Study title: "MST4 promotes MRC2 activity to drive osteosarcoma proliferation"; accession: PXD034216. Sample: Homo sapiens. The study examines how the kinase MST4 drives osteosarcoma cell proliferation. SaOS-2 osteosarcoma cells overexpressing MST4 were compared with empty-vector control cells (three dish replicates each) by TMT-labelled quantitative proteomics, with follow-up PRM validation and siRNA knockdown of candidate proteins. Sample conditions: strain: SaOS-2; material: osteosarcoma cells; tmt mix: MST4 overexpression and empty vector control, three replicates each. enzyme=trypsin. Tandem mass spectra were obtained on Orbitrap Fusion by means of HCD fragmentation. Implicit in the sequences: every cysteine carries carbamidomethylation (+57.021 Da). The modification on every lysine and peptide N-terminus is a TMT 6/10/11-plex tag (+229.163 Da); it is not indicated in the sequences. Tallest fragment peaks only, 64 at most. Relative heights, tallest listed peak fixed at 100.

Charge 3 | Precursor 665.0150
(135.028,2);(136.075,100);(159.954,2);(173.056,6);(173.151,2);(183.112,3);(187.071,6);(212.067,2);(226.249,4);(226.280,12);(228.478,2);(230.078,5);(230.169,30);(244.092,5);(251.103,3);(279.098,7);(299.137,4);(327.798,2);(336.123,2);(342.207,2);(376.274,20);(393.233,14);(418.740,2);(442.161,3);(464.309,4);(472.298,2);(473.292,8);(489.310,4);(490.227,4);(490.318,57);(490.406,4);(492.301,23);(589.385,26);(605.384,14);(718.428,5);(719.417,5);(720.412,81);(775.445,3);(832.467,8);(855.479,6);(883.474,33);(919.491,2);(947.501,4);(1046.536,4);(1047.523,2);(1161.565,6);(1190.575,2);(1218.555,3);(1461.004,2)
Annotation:
| m/z | ion |
|---|---|
| 376.274 | y1+ +K |
| 490.318 | y2+ +N |
| 589.385 | y3+ +V |
| 718.428 | y4+ +E |
| 775.445 | y5+ +G |
| 832.467 | y6+ +G |
| 947.501 | y7+ +D |
| 393.233 | b1+ +Y |
| 492.301 | b2+ +V |
| 605.384 | b3+ +I |
| 720.412 | b4+ +D |
| 883.474 | b5+ +Y |
| 1046.536 | b6+ +Y |
| 1161.565 | b7+ +D |
| 473.292 | y2-NH3+ |
| 464.309 | a2+ |
| 855.479 | a5+ |
| 173.056 | int. DG |
| 187.071 | int. GE |
| 230.078 | int. DGG |
| 244.092 | int. GGE |
| 251.103 | int. DY-CO |
| 279.098 | int. DY |
| 442.161 | int. DYY |
| 136.075 | Imm-Y |
| 230.169 | tag ion |
Candidate: YVIDYYDGGEVNK (confident)
Modifications: only the fixed ones
Molecular formula: C86[13C]8H139N17[15N]2O28
Matched intensity: 87%
Backbone bonds with an ion: 12 of 12
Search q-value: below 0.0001
Source protein: Holocytochrome c-type synthase (HCCS, P53701)
Position in protein: 224-236
Taxon: Homo sapiens
Order not fixed by the main ion series: none